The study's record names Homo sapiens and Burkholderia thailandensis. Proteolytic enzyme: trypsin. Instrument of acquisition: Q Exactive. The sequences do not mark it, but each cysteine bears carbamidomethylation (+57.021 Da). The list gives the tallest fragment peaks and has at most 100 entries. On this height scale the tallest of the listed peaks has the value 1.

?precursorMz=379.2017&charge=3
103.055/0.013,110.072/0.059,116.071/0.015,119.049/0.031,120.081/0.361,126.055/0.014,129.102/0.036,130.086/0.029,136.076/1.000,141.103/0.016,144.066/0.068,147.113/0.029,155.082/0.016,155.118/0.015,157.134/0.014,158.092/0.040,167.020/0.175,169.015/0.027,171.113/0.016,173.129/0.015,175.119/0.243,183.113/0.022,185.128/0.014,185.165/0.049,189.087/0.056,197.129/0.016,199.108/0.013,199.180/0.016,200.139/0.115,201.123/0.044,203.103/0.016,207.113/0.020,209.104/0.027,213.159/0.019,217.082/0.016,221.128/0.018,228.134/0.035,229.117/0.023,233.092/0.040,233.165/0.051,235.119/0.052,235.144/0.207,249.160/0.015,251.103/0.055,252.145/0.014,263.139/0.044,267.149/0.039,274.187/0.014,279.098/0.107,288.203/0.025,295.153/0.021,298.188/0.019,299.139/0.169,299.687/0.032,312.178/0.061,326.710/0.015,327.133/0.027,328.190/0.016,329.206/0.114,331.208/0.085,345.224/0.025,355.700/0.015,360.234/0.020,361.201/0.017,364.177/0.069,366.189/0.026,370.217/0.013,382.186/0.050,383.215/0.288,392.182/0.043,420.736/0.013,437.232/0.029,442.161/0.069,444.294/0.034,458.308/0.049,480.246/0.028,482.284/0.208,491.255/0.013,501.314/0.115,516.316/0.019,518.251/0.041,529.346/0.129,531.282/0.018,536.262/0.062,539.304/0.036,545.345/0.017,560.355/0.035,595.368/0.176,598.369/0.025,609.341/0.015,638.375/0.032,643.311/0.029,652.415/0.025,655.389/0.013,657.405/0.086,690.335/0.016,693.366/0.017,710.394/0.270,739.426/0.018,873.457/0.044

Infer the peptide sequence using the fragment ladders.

Precursor: m/z 379.2017; charge: 3+; neutral mass: 1134.583 Da.

y-ion ladder, read starting at the C-terminus, from H2O plus a proton (19.018):
y1 175.119: +156.101 = R
y2 312.178: +137.059 = H
y3 383.215: +71.037 = A
y4 482.284: +99.069 = V
y5 595.368: +113.084 = L/I
y6 710.394: +115.026 = D
y7 873.457: +163.063 = Y
From: last y ion; to: whole peptide (MH+); difference: 262.13 = a gap, perhaps V + Y

Sequence with mass gaps: <gap 262.13>YDLVAHR. Mass does not tell L from I, so L stands for either.

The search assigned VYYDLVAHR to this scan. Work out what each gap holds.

The gap of 262.13 is VY, calculated 262.132.
Calculated mass 1134.582 Da; observed 1134.583 Da.

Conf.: 99%
Peak identities: 175.119 is y1 +R | 312.178 is y2 +H | 383.215 is y3 +A | 482.284 is y4 +V | 595.368 is y5 +L | 298.188 is y5++ | 710.394 is y6 +D | 355.700 is y6++ | 873.457 is y7 +Y | 437.232 is y7++ | 263.139 is b2 +VY | 158.092 is y1-NH3 | 295.153 is y2-NH3 | 366.189 is y3-NH3 | 693.366 is y6-NH3 | 235.144 is a2 | 171.113 is internal-VA | 185.165 is internal-LV-CO | 201.123 is internal-DL-CO | 209.104 is internal-AH | 213.159 is internal-LV | 229.117 is internal-DL | 251.103 is internal-YD-CO | 279.098 is internal-YD | 299.139 is internal-YY-CO | 327.133 is internal-YY | 392.182 is internal-YDL | 442.161 is internal-YYD | 110.072 is H immonium | 136.076 is Y immonium